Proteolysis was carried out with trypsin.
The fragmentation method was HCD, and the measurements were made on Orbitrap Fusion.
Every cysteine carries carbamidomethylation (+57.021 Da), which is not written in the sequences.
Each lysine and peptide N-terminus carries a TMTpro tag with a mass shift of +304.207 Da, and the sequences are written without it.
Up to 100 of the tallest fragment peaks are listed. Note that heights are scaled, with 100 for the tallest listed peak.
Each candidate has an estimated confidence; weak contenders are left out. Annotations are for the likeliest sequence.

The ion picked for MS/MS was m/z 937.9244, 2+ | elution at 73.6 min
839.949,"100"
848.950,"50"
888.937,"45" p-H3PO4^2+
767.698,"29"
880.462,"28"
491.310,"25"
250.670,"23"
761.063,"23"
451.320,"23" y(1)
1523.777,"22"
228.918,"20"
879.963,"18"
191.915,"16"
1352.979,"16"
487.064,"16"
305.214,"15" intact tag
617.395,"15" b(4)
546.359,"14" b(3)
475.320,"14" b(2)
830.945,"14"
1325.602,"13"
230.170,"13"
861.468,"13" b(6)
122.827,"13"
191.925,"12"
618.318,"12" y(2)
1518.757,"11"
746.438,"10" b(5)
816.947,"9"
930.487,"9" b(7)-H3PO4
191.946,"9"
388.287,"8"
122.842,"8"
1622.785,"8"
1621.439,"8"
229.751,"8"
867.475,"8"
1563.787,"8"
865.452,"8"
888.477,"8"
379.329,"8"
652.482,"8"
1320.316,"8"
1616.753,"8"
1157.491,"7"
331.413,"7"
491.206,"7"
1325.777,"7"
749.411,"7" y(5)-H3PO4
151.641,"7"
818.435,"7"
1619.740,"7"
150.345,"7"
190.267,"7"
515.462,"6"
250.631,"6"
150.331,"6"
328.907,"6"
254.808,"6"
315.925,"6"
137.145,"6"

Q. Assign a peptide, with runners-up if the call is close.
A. GLAAEDS[Phospho]GGDS[Phospho]K (0.99)